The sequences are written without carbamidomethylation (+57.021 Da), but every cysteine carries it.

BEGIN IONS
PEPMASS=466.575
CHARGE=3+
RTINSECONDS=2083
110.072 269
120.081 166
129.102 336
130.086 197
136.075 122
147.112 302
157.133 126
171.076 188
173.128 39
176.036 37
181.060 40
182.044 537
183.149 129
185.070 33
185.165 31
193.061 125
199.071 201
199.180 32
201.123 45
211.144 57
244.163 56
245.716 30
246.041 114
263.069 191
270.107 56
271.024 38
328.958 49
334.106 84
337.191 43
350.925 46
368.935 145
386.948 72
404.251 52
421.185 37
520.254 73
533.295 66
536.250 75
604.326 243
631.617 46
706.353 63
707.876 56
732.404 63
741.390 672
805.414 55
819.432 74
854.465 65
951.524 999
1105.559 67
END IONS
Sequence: DM(+15.99)ALPLHAETGVK - 99%
Theoretical neutral mass: 1396.7021 Da
Cleavages seen: 9 of 12
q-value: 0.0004
Observed mass: 1396.703 Da
Peak labels: y(1) 147.112, y(4) 404.251, y(5) 533.295, y(6) 604.326, y(7) 741.390, y(8) 854.465, y(9) 951.524, b(2) 263.069, b(3) 334.106, y(1)-H2O 129.102, y(1)-NH3 130.086, b(2)-CH4SO 199.071, b(3)-CH4SO 270.107, LP-CO internal 183.149, LP internal 211.144, imm H 110.072

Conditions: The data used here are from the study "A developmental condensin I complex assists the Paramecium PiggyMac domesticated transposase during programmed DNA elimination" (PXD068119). Taxon: Paramecium tetraurelia. Protease for the digest: trypsin. Spectra from timsTOF Pro 2.